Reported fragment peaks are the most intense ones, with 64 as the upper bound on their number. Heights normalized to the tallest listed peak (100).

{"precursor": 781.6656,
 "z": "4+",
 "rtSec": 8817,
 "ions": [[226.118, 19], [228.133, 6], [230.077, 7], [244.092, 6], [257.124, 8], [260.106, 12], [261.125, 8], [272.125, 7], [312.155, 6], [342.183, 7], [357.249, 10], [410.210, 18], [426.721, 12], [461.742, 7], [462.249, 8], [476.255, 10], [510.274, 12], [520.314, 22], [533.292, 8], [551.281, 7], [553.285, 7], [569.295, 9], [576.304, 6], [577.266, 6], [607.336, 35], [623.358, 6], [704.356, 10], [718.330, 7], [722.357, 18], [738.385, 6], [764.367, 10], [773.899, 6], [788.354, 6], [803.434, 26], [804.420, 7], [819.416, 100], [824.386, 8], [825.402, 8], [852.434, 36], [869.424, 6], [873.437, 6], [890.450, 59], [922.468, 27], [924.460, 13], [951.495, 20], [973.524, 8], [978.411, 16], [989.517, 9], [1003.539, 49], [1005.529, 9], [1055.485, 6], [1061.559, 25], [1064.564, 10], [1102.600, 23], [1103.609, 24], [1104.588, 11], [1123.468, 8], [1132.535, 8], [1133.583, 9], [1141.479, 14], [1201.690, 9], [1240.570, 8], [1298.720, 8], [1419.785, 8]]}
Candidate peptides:
1. RGAGPALNDVLAGQVPIMVDNLPSSMPYIK, 0.90
PTMs: none
Chemical formula: C138H227N37O41S2
Monoisotopic mass: 3122.6257 Da
Precursor error: +2.4 ppm
From protein: Extra-cytoplasmic Solute Receptor protein (bug, Q1LR19)
Taxon: Cupriavidus metallidurans
Measured neutral mass: 3122.633 Da
Specificity: one end was not made by the enzyme
Identified fragments:
b9: 852.434
y8: 922.468
y4: 520.314
b10: 951.495
internal-AGP: 226.118
b6: 510.274
b9(2+): 426.721
b11: 1064.564
b10(2+): 476.255
internal-AGQ: 257.124
b15: 1419.785
y7: 825.402
y8(2+): 461.742
internal-PSS: 272.125
y14(2+): 804.420
b4: 342.183
b7: 623.358
y6: 738.385

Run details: organism=Cupriavidus metallidurans CH34. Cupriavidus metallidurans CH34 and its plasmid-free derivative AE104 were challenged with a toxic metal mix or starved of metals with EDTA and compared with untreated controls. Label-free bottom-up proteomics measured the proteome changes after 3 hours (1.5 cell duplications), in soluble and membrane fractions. Recorded for this sample: medium: Tris-buffered mineral salt medium with sodium gluconate. Protein digestion was performed with trypsin. Spectra from Orbitrap Exploris 480, fragmentation method HCD.